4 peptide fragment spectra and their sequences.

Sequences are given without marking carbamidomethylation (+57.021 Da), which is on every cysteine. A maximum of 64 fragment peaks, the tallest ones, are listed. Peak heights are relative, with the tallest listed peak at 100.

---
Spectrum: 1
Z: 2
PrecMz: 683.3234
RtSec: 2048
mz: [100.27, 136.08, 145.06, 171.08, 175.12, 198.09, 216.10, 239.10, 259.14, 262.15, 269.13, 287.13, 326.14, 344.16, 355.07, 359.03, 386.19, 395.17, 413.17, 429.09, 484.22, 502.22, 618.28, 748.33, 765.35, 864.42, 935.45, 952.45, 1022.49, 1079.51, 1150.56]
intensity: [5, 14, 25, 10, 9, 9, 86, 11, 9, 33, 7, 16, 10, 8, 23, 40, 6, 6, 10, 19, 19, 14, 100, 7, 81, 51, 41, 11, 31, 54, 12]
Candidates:
  SGAAGSAVFPGSDSR	0.99
Identified fragments:
mz,ion
175.12,y1 +R
262.15,y2 +S
618.28,y6
765.35,y7 +F
864.42,y8 +V
935.45,y9 +A
1022.49,y10 +S
1079.51,y11 +G
1150.56,y12 +A
145.06,b2 +SG
216.10,b3 +A
287.13,b4 +A
344.16,b5 +G
502.22,b7 +SA
748.33,y7-NH3
198.09,b3-H2O
269.13,b4-H2O
326.14,b5-H2O
413.17,b6-H2O
484.22,b7-H2O
259.14,a4

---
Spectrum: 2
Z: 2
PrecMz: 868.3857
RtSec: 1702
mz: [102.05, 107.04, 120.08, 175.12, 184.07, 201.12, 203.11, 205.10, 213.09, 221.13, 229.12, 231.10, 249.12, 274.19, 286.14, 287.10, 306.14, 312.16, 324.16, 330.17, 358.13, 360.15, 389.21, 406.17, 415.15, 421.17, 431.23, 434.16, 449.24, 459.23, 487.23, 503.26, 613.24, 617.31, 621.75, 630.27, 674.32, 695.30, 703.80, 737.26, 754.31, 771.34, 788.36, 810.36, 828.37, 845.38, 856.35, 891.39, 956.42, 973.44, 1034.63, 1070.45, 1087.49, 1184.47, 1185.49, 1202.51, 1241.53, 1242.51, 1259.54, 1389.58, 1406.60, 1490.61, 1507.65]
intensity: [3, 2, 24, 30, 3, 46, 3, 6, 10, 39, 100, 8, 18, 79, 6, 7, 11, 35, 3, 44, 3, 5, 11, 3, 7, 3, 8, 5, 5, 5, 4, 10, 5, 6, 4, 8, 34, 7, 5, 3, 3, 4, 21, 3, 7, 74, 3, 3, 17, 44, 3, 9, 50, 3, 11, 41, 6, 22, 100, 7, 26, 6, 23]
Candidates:
  VETFGDNQGNGNNDVR	0.99
Identified fragments:
mz,ion
175.12,y1 +R
274.19,y2 +V
389.21,y3 +D
503.26,y4 +N
674.32,y6 +GN
788.36,y7 +N
845.38,y8 +G
973.44,y9 +Q
487.23,y9++
1087.49,y10 +N
1202.51,y11 +D
1259.54,y12 +G
630.27,y12++
1406.60,y13 +F
703.80,y13++
1507.65,y14 +T
229.12,b2 +VE
330.17,b3 +T
891.39,b8
771.34,y7-NH3
956.42,y9-NH3
1070.45,y10-NH3
1185.49,y11-NH3
1241.53,y12-H2O
1242.51,y12-NH3
621.75,y12-NH3++
1389.58,y13-NH3
695.30,y13-NH3++
312.16,b3-H2O
459.23,b4-H2O
201.12,a2
205.10,int FG
213.09,int ET-H2O
221.13,int TF-CO
231.10,int ET
249.12,int TF
287.10,int GDN
306.14,int TFG
358.13,int DNQ
415.15,int GDNQ
421.17,int TFGD
434.16,int FGDN
102.05,imm(E)
120.08,imm(F)

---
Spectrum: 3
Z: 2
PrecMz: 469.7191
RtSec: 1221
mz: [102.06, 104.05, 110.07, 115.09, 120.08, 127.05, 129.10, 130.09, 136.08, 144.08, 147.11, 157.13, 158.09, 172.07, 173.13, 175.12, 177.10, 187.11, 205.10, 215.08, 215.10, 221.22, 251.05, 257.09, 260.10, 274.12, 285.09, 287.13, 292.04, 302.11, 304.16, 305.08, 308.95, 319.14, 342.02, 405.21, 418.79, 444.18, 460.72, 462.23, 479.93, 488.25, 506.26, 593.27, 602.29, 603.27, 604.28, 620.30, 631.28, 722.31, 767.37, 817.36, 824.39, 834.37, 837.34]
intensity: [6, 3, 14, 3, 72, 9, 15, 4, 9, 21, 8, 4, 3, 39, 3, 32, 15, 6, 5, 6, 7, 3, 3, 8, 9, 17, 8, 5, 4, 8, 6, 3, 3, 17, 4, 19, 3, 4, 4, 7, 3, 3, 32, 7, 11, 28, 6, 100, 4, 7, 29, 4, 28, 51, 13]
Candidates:
  NGFNTTER	0.99
Identified fragments:
mz,ion
175.12,y1 +R
304.16,y2 +E
405.21,y3 +T
506.26,y4 +T
620.30,y5 +N
767.37,y6 +F
824.39,y7 +G
172.07,b2 +NG
319.14,b3 +F
158.09,y1-NH3
287.13,y2-NH3
488.25,y4-H2O
602.29,y5-H2O
603.27,y5-NH3
302.11,b3-NH3
144.08,a2
460.72,precursor-H2O++
177.10,int GF-CO
205.10,int GF
102.06,imm(E)
120.08,imm(F)

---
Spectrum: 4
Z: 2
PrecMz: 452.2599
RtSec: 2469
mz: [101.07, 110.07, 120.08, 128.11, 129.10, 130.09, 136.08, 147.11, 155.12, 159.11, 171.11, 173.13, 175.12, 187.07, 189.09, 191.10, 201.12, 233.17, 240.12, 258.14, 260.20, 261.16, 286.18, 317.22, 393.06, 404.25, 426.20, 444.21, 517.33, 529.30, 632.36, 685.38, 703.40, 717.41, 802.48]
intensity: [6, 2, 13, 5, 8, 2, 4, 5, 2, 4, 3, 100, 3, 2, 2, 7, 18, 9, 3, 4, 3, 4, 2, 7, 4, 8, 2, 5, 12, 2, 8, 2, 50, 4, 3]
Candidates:
  TVADLSGLK	0.99
Identified fragments:
mz,ion
147.11,y1 +K
260.20,y2 +L
317.22,y3 +G
404.25,y4 +S
517.33,y5 +L
632.36,y6 +D
703.40,y7 +A
201.12,b2 +TV
129.10,y1-H2O
130.09,y1-NH3
685.38,y7-H2O
173.13,a2
171.11,int VA
187.07,int AD
258.14,int LSG

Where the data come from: The digest was prepared with trypsin. Instrument and fragmentation method: Orbitrap Fusion Lumos, HCD.